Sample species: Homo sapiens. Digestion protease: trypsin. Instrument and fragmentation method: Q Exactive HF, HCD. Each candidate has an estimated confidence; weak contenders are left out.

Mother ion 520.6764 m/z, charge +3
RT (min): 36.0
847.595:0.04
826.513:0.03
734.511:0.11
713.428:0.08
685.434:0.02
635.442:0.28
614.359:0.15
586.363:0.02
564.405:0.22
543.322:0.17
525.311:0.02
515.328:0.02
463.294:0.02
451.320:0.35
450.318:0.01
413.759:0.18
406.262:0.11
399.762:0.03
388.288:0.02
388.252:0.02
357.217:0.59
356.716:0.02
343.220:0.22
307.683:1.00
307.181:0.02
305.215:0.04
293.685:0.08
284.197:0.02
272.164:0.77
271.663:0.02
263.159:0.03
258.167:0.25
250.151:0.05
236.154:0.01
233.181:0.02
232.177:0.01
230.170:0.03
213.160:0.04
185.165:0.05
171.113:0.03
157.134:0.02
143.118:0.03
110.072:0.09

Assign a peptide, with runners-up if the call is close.
[TMTpro]-THAVLVALK[TMTpro] [firm, 99%]

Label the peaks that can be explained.
110.072 [imm H], 143.118 [int(AV-CO)], 171.113 [int(AV)], 185.165 [int(VL-CO)], 213.160 [int(VL)], 263.159 [b2-H2O++], 272.164 [b2++], 284.197 [int(AVL)], 305.215 [tag ion], 307.683 [b3++], 357.217 [b4++], 406.262 [b1], 413.759 [b5++], 451.320 [y1], 463.294 [b6++], 515.328 [a2], 525.311 [b2-H2O], 543.322 [b2], 564.405 [y2], 586.363 [a3], 614.359 [b3], 635.442 [y3], 685.434 [a4], 713.428 [b4], 734.511 [y4], 826.513 [b5], 847.595 [y5]

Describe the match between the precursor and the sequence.
Since the calculated m/z is 520.6758, the error works out to +1.1 ppm.

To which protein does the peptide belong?
Proteasome subunit alpha type-1 (PSMA1, P25786), residues 42 to 50.